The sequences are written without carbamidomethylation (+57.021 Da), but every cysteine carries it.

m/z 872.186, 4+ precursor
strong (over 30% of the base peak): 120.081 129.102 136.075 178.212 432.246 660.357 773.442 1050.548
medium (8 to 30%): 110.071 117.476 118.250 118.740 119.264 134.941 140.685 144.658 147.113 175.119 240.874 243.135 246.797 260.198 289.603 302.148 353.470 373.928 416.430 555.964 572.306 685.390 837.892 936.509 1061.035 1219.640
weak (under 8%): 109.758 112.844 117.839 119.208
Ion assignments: no assignments
Putative peptide: no peptide assigned
Observed mass: 3484.715 Da

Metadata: The sample under study is from Borreliella burgdorferi. Experimental condition: run type: fraction series; strain: B31-5A4; extract: total proteome, high pH reversed-phase fractionation; fraction: fraction 3.